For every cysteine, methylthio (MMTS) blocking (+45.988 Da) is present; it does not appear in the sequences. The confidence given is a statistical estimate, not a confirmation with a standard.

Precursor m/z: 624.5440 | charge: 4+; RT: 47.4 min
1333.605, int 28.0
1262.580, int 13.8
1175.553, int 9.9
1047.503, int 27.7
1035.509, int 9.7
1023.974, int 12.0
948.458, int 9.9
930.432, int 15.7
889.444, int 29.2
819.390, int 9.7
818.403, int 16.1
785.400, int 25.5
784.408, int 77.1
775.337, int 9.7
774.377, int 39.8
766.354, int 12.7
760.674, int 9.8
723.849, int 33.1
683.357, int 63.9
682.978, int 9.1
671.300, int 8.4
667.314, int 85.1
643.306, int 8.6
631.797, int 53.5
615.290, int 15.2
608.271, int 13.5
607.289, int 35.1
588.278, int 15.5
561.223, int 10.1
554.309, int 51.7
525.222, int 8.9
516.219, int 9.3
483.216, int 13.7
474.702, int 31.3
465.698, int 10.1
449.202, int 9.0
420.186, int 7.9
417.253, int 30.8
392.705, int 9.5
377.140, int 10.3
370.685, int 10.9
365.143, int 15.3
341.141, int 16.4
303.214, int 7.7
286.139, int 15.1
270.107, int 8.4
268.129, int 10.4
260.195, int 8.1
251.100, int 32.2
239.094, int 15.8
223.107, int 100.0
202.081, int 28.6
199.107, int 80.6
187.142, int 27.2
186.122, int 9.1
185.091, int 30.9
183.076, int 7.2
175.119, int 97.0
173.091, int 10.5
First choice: TPSYSTSSHTIASGGNYTEHNKR
Reliability: 99%
Alternatives: none in contention
Modifications: none
Molecular formula: C104H159N33O39
Explained intensity: 71%
Bonds covered: 14 of 22
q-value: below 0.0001
Protein: Vacuolar zinc transporter COT1 (COT1, P32798)
Position in protein: 213-235
Neutral mass: 2494.147 Da
Explained peaks:
1333.605, int 28.0 y(12)
1262.580, int 13.8 y(11)
1175.553, int 9.9 y(10)
1047.503, int 27.7 ?
1035.509, int 9.7 ?
1023.974, int 12.0 y(19)++
948.458, int 9.9 ?
930.432, int 15.7 y(7)-NH3
889.444, int 29.2 ?
819.390, int 9.7 ?
818.403, int 16.1 ?
785.400, int 25.5 ?
784.408, int 77.1 y(6)
775.337, int 9.7 ?
774.377, int 39.8 y(14)++
766.354, int 12.7 y(21)+++
760.674, int 9.8 ?
723.849, int 33.1 y(13)++
683.357, int 63.9 y(5)
682.978, int 9.1 ?
671.300, int 8.4 ?
667.314, int 85.1 y(12)++
643.306, int 8.6 ?
631.797, int 53.5 y(11)++
615.290, int 15.2 ?
608.271, int 13.5 ?
607.289, int 35.1 ?
588.278, int 15.5 y(10)++
561.223, int 10.1 ?
554.309, int 51.7 y(4)
525.222, int 8.9 b(10)++
516.219, int 9.3 b(10)-H2O++
483.216, int 13.7 ?
474.702, int 31.3 b(9)++
465.698, int 10.1 b(9)-H2O++
449.202, int 9.0 b(4)
420.186, int 7.9 ?
417.253, int 30.8 y(3)
392.705, int 9.5 y(6)++
377.140, int 10.3 ?
370.685, int 10.9 ?
365.143, int 15.3 ?
341.141, int 16.4 ?
303.214, int 7.7 y(2)
286.139, int 15.1 b(3)
270.107, int 8.4 ?
268.129, int 10.4 b(3)-H2O
260.195, int 8.1 ?
251.100, int 32.2 internal SY
239.094, int 15.8 ?
223.107, int 100.0 internal SY-CO
202.081, int 28.6 internal SGG
199.107, int 80.6 b(2)
187.142, int 27.2 ?
186.122, int 9.1 ?
185.091, int 30.9 internal PS
183.076, int 7.2 ?
175.119, int 97.0 y(1)
173.091, int 10.5 ?

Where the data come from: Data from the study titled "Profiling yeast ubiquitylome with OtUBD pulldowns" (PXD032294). The analysed material came from Saccharomyces cerevisiae. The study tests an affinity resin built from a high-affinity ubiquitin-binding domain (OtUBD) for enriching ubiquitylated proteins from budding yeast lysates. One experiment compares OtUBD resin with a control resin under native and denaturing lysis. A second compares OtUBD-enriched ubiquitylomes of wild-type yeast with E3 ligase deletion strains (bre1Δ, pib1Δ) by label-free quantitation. Recorded for this sample: material: whole cell lysate, affinity pulldown eluate; medium: YPD; time: mid-exponential phase. Cleaved with trypsin. Acquisition instrument: Q Exactive.